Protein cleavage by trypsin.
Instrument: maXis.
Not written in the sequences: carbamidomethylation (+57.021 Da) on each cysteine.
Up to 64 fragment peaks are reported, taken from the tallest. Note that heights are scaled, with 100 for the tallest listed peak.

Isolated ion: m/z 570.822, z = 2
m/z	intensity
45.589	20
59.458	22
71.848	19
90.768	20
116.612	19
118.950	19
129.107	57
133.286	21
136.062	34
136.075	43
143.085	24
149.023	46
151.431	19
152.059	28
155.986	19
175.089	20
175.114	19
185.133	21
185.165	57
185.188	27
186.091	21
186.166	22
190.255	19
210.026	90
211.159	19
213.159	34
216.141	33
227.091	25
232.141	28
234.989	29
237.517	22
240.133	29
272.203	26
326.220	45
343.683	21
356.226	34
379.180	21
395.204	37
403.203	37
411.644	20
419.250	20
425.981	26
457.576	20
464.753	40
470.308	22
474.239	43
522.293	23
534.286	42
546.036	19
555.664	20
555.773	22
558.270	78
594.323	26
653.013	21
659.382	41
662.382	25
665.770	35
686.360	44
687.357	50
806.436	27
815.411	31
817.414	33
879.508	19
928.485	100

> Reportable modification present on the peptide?
No modifications to list.

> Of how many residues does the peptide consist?
It contains 9 residues.

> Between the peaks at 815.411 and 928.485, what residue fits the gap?
The gap is 113.074, which matches leucine or isoleucine (L/I), residue mass 113.084.

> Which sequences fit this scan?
{"VIIEKYYGR": "99%"}

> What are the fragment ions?
immonium Y: 136.075
a2+: 185.165
b2+: 213.159
y2+: 232.141
y5++: 343.683
y3+: 395.204
y7++: 464.753
y4+: 558.270
y5+: 686.360
y6+: 815.411
y7+: 928.485

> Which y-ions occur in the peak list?
y2, y3, y4, y5, y6 and y7.

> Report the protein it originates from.
Uncharacterized protein (CHLRE_12g498250v5, A8JGK1), residues 15 to 23.

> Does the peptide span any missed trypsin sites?
1 left uncut: after K5.

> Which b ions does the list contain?
b2.